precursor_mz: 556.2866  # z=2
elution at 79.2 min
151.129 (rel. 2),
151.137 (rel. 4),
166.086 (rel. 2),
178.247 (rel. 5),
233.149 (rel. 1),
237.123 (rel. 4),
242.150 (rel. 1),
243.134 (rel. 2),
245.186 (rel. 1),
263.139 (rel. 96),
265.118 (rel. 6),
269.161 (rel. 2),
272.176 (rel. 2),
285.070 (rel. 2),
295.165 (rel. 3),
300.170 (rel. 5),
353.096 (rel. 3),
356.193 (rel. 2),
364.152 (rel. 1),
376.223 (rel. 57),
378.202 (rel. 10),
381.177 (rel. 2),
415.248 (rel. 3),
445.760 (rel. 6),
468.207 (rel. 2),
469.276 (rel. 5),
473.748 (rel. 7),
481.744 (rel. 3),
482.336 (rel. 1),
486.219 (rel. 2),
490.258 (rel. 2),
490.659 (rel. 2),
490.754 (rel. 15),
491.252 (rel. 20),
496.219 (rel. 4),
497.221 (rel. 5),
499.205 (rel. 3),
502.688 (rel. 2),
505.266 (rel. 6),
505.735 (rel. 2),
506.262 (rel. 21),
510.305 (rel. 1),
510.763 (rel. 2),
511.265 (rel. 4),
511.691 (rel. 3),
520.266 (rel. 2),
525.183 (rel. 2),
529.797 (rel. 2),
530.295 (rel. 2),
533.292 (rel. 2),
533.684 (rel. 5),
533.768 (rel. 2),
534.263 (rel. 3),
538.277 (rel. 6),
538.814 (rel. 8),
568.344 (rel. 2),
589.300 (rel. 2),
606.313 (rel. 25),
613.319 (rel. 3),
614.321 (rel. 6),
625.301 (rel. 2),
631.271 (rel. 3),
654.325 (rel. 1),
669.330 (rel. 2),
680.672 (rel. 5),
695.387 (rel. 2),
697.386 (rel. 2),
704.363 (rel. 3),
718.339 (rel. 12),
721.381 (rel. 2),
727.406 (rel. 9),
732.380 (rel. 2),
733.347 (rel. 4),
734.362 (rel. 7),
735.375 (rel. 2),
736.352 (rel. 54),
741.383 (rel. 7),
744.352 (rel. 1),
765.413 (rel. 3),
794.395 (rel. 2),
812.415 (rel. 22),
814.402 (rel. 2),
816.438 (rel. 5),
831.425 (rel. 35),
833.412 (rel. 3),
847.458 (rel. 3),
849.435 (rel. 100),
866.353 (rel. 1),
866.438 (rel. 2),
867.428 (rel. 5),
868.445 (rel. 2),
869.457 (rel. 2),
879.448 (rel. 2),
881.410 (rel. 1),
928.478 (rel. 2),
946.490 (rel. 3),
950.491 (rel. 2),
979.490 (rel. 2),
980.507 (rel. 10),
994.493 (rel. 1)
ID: TYIQTELPF
How sure: firm
Molecular formula: C53H78N10O16
Calculated mass: 1110.5597 Da
Precursor mass error: -1.0 ppm
Taxon: Homo sapiens
Measured neutral mass: 1110.559 Da
Order not fixed by the main ion series: T1-Y2
Fragment matches:
849.435,b7
263.139,y2
376.223,y3
736.352,b6
831.425,b7-18
606.313,y5
506.262,b4
718.339,b6-18
378.202,b3
265.118,b2
505.266,y4
237.123,a2
847.458,y7
946.490,b8
589.300,b5-18
243.134,int. EL
166.086,y1
928.478,b8-18
242.150,int. IQ

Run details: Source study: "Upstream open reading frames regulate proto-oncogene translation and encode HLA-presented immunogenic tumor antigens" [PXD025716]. Taxonomy: Homo sapiens. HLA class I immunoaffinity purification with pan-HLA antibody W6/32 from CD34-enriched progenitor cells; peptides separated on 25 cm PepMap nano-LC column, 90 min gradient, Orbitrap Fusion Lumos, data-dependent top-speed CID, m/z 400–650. Sample conditions: material: CD34-enriched hematopoietic progenitor cells from mobilized blood; clinical group: benign (no hematological malignancy); extract: HLA class I peptides (W6/32 immunoaffinity); method: nano-LC-MS/MS, Orbitrap Fusion Lumos, CID, positive. Data were acquired on peptides that had not been treated with a protease. Fragmentation method: CID.